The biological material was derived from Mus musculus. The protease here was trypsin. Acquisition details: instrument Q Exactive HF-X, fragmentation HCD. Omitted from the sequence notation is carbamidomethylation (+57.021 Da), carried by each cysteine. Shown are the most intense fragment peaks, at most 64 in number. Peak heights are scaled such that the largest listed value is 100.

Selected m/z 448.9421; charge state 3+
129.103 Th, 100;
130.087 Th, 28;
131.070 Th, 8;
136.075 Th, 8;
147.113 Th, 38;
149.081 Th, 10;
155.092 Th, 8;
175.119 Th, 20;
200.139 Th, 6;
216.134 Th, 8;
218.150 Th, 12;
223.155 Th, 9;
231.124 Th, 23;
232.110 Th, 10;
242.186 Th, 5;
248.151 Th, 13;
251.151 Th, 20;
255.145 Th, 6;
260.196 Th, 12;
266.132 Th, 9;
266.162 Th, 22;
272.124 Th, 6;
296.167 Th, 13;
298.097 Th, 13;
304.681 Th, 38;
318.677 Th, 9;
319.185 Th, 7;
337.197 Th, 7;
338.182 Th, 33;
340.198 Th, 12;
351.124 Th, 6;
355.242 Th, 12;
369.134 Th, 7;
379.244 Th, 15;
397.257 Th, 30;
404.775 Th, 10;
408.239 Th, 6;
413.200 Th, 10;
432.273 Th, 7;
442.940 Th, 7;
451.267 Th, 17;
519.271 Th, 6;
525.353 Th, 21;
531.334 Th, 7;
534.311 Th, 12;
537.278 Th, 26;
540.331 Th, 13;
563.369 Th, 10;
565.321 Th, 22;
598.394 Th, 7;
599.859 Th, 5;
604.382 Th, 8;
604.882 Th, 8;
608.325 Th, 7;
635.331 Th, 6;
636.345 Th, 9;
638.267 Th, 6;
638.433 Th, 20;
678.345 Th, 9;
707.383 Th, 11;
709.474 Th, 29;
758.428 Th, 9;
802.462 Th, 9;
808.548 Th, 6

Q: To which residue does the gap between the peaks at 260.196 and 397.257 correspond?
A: The spacing of 137.061 matches histidine (H), whose residue mass is 137.059.

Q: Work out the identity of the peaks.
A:
147.11  y(1) +K
260.20  y(2) +L
397.26  y(3) +H
525.35  y(4) +K
638.43  y(5) +L
709.47  y(6) +A
355.24  y(6)^2
808.55  y(7) +V
404.78  y(7)^2
540.33  y(10)^2 +AAE
604.38  y(11)^2 +K
266.16  b(2) +HK
337.20  b(3) +A
408.24  b(4) +A
537.28  b(5) +E
636.35  b(6) +V
318.68  b(6)^2
707.38  b(7) +A
599.86  b(11)^2
129.10  y(1)-18
130.09  y(1)-17
242.19  y(2)-18
379.24  y(3)-18
531.33  y(10)-18^2
248.15  b(2)-18
319.19  b(3)-18
519.27  b(5)-18
802.46  b(8)-18
534.31  b(10)-18^2
442.94  parent-18^3
200.14  internal KA
223.16  internal HL-28
251.15  internal HL
272.12  internal AAE
604.88  y(11)^2 iso1

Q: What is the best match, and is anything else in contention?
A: HKAAEVALKHLK
Match confidence: very strong
Runners-up: none

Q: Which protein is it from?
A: RISC-loading complex subunit TARBP2 (Tarbp2, P97473), residues 85 to 96.

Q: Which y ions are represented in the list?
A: y1, y2, y3, y4, y5, y6, y7, y10 and y11.

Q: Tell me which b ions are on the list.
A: b2, b3, b4, b5, b6, b7 and b11.

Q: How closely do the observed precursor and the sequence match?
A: By calculation the m/z is 448.9419, which means an error of +0.5 ppm.